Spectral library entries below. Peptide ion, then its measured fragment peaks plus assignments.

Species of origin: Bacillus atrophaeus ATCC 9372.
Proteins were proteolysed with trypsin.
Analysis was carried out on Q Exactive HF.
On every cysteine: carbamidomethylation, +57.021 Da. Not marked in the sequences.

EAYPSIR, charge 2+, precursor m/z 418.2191
70.066	20	imm. P
72.021	1	?
72.081	2	?
84.045	1	imm. E-H2O
84.081	5	?
86.091	3	?
86.097	61	imm. L/I
92.600	1	?
102.055	4	a1
119.050	2	?
129.102	6	?
136.075	100	imm. Y
147.044	1	?
147.113	4	?
155.081	8	?
157.133	92	?
173.092	11	a2
175.119	10	y1
183.076	6	b2-H2O
184.380	1	?
185.128	18	?
186.124	4	?
193.097	9	?
201.086	10	b2
201.123	2	internal SI
204.134	19	?
213.552	1	?
221.091	13	?
236.647	47	y4++
270.179	2	?
288.201	3	y2
293.112	2	?
303.201	16	?
318.179	3	y5++
350.133	17	?
375.233	20	y3
388.205	2	?
407.150	1	?
414.235	3	?
432.243	4	?
449.206	2	?
454.274	3	y4-H2O
455.261	4	y4-NH3
472.286	71	y4
514.460	1	?
559.344	2	?
595.310	4	?
610.466	1	?
635.354	9	y5
636.349	3	?
652.212	2	?
652.328	28	?
704.447	1	?
732.193	1	?
Posterior probability: 0.99